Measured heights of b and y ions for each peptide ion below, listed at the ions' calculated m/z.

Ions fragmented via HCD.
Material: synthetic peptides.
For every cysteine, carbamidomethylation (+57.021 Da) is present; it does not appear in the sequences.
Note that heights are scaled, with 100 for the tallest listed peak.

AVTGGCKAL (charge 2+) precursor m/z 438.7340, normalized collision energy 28
    805.424|2.2% y8+
    745.366|8.5% b8+
    706.355|100.0% y7+
    674.329|2.7% b7+
    605.308|43.4% y6+
    548.286|19.9% y5+
    546.234|1.2% b6+
    491.265|6.0% y4+
    373.187|1.0% b8++
    353.681|29.2% y7++
    337.668|1.5% b7++
    331.234|12.3% y3+
    303.157|2.5% y6++
    272.160|8.7% b3+
    203.139|6.7% y2+
    171.113|64.2% b2+
    132.102|18.9% y1+

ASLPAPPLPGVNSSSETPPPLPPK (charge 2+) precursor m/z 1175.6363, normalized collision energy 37
    1603.833|12.7% y16+
    1350.690|5.4% y13+
    1236.647|3.2% y12+
    956.015|16.8% y19++
    846.508|5.6% y8+
    802.420|5.3% y16++
    747.440|3.5% b8+
    745.461|44.2% y7+
    648.408|20.2% y6+
    551.355|7.7% y5+
    440.250|3.2% b5+
    369.213|5.1% b4+
    341.218|100.0% y3+
    272.160|3.5% b3+
    244.166|28.9% y2+
    147.113|5.0% y1+

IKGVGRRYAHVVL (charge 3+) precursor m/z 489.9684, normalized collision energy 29
    677.907|26.6% y12++
    668.902|21.4% b12++
    619.367|100.0% b11++
    613.859|43.6% y11++
    585.349|0.8% y10++
    569.833|93.6% b10++
    535.815|0.5% y9++
    501.304|0.7% b9++
    384.254|0.5% b7++
    242.186|1.6% b2+
    231.170|13.0% y2+
    132.102|8.5% y1+